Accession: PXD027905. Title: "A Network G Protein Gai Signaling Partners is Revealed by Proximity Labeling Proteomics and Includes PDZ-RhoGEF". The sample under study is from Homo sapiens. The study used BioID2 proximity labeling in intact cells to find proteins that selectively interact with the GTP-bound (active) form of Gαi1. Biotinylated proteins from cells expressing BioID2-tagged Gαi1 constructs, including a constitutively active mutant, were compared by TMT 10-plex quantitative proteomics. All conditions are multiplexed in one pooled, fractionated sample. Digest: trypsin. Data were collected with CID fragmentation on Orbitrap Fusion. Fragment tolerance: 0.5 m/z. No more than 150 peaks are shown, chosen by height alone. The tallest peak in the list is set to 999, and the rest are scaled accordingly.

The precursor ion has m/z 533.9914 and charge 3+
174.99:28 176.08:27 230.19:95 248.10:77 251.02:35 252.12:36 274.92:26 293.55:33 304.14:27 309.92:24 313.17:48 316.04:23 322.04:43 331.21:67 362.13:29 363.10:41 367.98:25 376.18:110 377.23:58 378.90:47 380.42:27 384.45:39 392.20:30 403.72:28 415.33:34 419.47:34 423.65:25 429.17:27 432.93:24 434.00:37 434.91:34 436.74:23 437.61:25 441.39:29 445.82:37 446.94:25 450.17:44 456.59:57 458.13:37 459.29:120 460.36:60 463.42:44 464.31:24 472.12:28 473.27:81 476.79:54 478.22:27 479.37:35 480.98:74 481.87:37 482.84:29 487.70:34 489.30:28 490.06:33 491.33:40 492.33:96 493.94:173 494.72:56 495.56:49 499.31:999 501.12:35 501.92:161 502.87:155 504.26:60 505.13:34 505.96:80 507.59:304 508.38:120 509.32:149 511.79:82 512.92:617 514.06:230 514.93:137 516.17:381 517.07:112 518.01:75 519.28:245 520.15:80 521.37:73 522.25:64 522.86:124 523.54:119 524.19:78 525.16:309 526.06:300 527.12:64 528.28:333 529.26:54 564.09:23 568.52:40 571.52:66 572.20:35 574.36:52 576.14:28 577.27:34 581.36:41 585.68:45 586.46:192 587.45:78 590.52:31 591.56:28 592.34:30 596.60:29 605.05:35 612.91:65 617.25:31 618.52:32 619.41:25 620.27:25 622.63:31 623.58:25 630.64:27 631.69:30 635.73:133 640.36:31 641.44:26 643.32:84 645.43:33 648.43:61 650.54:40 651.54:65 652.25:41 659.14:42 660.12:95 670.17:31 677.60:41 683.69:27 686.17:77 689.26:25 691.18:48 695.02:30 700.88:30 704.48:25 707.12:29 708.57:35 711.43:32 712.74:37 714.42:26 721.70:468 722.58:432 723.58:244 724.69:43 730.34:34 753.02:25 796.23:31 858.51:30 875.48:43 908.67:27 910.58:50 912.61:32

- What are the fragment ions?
  376.18 y_1, 586.46 y_3, 522.86 y_7(2+), 635.73 y_9(2+), 331.21 b_1, 459.29 b_2, 230.19 b_2(2+), 643.32 b_4, 858.51 b_6, 507.59 b_7(2+), 587.45 y_3 M+1

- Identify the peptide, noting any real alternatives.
    (tmt)-TQPSSQRPLK(tmt), probability 0.98

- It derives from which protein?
  BTB/POZ domain-containing protein 8 (BTBD8, Q5XKL5), residues 950 to 959.

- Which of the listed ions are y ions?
  y1, y3, y7 and y9.